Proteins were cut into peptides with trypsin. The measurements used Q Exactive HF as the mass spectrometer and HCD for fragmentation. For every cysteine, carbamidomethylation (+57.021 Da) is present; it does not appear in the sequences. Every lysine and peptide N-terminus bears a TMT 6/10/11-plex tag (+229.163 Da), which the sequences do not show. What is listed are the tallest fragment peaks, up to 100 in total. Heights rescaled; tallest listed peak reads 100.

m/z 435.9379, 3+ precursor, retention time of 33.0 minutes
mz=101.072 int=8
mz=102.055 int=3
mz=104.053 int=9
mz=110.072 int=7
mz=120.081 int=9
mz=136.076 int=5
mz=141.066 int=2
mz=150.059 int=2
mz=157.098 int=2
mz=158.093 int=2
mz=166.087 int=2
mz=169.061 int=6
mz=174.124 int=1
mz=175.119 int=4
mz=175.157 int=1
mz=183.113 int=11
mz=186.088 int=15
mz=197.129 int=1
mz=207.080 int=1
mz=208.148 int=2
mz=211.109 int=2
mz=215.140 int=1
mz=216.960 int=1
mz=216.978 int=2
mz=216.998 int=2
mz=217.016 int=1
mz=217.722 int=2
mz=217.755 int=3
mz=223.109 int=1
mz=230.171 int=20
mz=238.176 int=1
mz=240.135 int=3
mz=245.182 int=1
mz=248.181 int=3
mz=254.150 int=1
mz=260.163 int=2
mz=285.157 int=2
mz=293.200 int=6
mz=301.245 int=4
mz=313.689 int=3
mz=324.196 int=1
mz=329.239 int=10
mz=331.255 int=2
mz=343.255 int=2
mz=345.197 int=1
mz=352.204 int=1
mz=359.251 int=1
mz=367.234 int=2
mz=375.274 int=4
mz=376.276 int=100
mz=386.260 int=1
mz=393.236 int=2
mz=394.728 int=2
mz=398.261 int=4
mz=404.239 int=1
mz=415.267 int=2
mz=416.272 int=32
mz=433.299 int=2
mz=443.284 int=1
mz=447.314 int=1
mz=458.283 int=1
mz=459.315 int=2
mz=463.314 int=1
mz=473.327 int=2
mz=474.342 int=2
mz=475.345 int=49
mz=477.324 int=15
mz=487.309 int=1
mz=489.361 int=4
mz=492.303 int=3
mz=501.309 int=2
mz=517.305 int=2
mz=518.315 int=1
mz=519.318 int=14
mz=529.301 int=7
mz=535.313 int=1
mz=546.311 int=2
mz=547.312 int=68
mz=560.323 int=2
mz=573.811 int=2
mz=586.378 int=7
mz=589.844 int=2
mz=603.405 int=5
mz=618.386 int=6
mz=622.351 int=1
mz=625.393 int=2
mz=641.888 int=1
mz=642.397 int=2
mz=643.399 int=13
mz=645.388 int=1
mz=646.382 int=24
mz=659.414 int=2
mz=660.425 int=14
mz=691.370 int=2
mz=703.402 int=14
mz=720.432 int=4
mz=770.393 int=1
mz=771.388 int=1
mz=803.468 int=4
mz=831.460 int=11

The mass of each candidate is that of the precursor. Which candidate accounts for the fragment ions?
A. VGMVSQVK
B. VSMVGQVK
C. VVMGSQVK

B; VSMVGQVK. Ion types: b and y; matched: 9 for A, 11 for B and 7 for C.

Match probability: 99%
Identified fragments:
  376.28 y1
  475.35 y2
  238.18 y2^2
  603.41 y3
  660.43 y4
  329.24 b1
  416.27 b2
  547.31 b3
  646.38 b4
  703.40 b5
  831.46 b6
  359.25 y1-NH3
  586.38 y3-NH3
  643.40 y4-NH3
  398.26 b2-H2O
  529.30 b3-H2O
  301.25 a1
  519.32 a3
  618.39 a4
  803.47 a6
  157.10 VG internal
  158.09 GQ-CO internal
  186.09 GQ internal
  285.16 VGQ internal
  101.07 imm(Q)
  104.05 imm(M)
  230.17 whole tag